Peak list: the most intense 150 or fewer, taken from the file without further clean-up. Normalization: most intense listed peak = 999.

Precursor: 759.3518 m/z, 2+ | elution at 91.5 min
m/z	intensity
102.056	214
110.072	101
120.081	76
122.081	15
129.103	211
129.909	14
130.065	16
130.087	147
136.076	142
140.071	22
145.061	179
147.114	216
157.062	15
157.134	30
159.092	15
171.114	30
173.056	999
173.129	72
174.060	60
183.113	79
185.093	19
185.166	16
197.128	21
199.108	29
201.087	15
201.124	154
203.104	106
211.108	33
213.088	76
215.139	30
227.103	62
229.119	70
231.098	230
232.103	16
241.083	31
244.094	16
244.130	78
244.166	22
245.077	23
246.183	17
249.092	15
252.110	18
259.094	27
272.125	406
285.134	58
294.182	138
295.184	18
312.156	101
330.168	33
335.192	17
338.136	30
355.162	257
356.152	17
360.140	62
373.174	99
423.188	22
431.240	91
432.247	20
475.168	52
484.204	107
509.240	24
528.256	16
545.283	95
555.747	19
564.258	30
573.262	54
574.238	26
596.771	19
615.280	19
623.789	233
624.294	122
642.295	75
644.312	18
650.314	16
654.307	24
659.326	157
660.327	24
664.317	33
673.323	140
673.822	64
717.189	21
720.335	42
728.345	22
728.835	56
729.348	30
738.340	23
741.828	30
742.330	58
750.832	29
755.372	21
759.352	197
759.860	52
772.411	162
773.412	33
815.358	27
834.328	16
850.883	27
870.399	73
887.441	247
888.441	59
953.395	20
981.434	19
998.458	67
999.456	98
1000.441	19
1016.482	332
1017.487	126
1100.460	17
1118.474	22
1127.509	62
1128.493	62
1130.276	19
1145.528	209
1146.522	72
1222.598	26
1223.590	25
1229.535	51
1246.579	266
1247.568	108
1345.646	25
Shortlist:
1. (+43.01)-EVTEEDLNNHFK - 99%
PTMs: carbamylation on the N-terminus
Molecular formula: C64H96N18O25
Error: +6.4 ppm
Matched intensity: 84%
Cleavages seen: 11 of 11
Source protein: 3-hydroxyisobutyryl-CoA hydrolase, mitochondrial (HIBCH, Q6NVY1)
Position in protein: 366-377
Peak labels:
ion	m/z
imm(E)	102.056
imm(H)	110.072
imm(F)	120.081
y1-H2O	129.103
y1-NH3	130.087
a1	145.061
y1	147.114
b1	173.056
VT-CO internal	173.129
b1 iso1	174.060
VT-H2O internal	183.113
VT internal	201.124
TE-CO internal	203.104
TE-H2O internal	213.088
DL internal	229.119
TE internal	231.098
TE internal iso1	232.103
EE-H2O internal	241.083
a2	244.130
ED internal	245.077
NH internal	252.110
EE internal	259.094
b2	272.125
HF internal	285.134
y2	294.182
y2 iso1	295.184
VTE-H2O internal	312.156
VTE internal	330.168
b3-H2O	355.162
TEE internal	360.140
b3	373.174
y3	431.240
y3 iso1	432.247
TEED internal	475.168
b4-H2O	484.204
y4-NH3	528.256
y4	545.283
y9-H2O++	564.258
y9++	573.262
y10-NH3++	615.280
y10++	623.789
y10++ iso1	624.294
y5-NH3	642.295
y5	659.326
y5 iso1	660.327
y11-H2O++	664.317
y11++	673.323
y11++ iso1	673.822
parent-NH3++	750.832
parent++	759.352
parent++ iso1	759.860
y6	772.411
y6 iso1	773.412
y7	887.441
y7 iso1	888.441
y8-H2O	998.458
y8-NH3	999.456
y8	1016.482
y8 iso1	1017.487
y9-H2O	1127.509
y9-NH3	1128.493
y9	1145.528
y9 iso1	1146.522
y10-NH3	1229.535
y10	1246.579
y11	1345.646

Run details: Sample species: Homo sapiens. The sample: method: Q Exactive, LC-MS/MS. The digesting enzyme was trypsin. For these spectra the fragmentation method was HCD.